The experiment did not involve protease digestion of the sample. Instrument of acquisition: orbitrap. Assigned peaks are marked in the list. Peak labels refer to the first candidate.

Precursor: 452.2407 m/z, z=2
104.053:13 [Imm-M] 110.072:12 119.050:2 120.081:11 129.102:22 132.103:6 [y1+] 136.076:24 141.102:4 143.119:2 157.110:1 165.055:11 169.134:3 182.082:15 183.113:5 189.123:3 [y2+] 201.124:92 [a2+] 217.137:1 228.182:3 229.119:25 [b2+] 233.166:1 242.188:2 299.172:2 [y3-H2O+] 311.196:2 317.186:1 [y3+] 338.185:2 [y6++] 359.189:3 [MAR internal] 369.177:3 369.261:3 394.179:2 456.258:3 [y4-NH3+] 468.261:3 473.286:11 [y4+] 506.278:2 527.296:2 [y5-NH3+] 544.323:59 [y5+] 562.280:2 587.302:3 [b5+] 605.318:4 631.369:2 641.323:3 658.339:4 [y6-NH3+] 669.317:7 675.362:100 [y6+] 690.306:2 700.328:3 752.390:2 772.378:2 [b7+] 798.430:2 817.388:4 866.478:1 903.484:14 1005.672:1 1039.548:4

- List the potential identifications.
  DLMARQGL, confident, 99%

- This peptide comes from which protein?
  Synaptic vesicle membrane protein VAT-1 homolog (VAT1, Q99536), residues 92 to 99.

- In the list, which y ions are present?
  y1, y2, y3, y4, y5 and y6.